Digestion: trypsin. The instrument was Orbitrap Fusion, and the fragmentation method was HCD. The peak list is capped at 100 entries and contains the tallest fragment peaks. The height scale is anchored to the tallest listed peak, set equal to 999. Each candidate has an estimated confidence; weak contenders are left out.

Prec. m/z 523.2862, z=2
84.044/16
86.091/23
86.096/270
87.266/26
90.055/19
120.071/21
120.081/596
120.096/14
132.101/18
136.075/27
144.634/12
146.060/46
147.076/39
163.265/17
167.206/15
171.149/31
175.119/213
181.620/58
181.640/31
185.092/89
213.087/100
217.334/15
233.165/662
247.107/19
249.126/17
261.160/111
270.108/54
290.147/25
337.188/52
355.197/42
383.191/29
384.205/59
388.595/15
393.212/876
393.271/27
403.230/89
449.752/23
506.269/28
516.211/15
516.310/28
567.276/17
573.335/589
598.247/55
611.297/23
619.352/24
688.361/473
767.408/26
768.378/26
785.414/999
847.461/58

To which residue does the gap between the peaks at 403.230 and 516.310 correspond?
Here the gap is 113.080, a match for leucine or isoleucine (L/I) with its residue mass of 113.084.

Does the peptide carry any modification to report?
No, none.

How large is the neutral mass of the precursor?
Multiplying (m/z − 1.00728) by 2 gives a neutral mass of 1044.558 Da.

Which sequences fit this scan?
FLPDGLLDR, probability 99%

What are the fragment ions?
86.096 [imm. L/I], 120.081 [imm. F], 175.119 [y1+], 185.092 [int. PD-CO], 213.087 [int. PD], 233.165 [a2+], 261.160 [b2+], 270.108 [int. PDG], 290.147 [y2+], 383.191 [int. LPDG], 384.205 [y7-H2O++], 393.212 [y7++], 403.230 [y3+], 449.752 [y8++], 516.310 [y4+], 573.335 [y5+], 688.361 [y6+], 767.408 [y7-H2O+], 785.414 [y7+]

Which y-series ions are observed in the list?
y1, y2, y3, y4, y5, y6, y7 and y8.

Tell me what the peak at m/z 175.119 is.
It is y1+ at m/z 175.119: the last residue (R), charge 1+.

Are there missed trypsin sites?
There are none.

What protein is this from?
Chlorophyll a-b binding protein CP26, chloroplastic (LHCB5, Q9XF89), residues 70 to 78; the same sequence is also encoded elsewhere (other genes: 2).